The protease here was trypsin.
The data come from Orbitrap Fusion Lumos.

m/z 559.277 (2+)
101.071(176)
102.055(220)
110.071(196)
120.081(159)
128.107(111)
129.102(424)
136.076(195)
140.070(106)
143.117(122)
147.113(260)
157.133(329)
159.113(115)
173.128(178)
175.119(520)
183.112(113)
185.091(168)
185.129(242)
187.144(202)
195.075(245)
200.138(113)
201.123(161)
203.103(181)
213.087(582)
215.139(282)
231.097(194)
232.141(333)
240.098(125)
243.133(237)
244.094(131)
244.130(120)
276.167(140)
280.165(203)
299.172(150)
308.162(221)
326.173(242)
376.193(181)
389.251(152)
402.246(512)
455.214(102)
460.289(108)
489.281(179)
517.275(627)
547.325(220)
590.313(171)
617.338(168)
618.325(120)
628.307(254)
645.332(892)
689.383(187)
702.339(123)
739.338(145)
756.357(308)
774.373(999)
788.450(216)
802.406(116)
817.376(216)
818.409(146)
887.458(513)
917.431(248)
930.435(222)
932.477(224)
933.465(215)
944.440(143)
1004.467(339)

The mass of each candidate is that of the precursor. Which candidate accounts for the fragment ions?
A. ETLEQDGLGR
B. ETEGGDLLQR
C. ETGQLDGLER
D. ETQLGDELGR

A

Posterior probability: 99%
Marked peaks:
  774.373 y7
  645.332 y6
  517.275 y5
  213.087 b2-H2O
  175.119 y1
  887.458 y8
  402.246 y4
  232.141 y2
  756.357 y7-H2O
  215.139 internal TL
  628.307 y6-NH3
  326.173 b3-H2O
  243.133 internal LE
  102.055 a1
  187.144 internal TL-CO
  231.097 b2
  203.103 a2
  101.071 Q immonium
  244.094 internal QD
  455.214 b4-H2O